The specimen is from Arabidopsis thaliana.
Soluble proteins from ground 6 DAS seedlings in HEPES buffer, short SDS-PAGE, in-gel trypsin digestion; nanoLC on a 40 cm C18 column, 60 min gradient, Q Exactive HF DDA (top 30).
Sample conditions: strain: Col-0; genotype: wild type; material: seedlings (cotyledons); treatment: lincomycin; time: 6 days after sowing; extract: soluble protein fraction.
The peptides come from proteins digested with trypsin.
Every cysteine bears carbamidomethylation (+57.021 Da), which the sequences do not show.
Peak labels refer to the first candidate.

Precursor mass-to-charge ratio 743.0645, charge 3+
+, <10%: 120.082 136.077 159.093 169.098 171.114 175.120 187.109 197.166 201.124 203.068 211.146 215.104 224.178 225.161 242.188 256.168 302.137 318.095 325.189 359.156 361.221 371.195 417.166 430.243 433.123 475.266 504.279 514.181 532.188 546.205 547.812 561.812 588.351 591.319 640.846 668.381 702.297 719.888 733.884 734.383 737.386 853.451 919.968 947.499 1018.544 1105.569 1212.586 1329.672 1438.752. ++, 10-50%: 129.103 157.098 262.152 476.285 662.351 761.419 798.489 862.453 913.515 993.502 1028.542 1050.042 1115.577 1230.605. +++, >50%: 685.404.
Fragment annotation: 175.120 y1 | 262.152 y2 | 476.285 y4 | 591.319 y5 | 662.351 y6 | 761.419 y7 | 947.499 y8 | 1018.544 y9 | 1105.569 y10 | 1438.752 y13 | 862.453 y15(2+) | 919.968 y16(2+) | 993.502 y17(2+) | 1050.042 y18(2+) | 242.188 b2 | 504.279 b4 | 561.812 b9(2+) | 640.846 b11(2+) | 733.884 b12(2+) | 853.451 y15-18(2+) | 224.178 b2-18 | 225.161 b2-17 | 737.386 p-17(3+) | 120.082 imm F | 159.093 imm W | 734.383 b12(2+) iso1
Rank 1: KLFDERPHVSAWVADITSR
P(correct): 0.99
Chemical formula: C100H155N29O29
Calculated monoisotopic mass: 2226.1546 Da
Intensity explained: 30%
Bond coverage: 14 of 18
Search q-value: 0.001
Neutral mass: 2226.172 Da
Order not shown by the fragments: E5-R6, P7-V9, I16-T17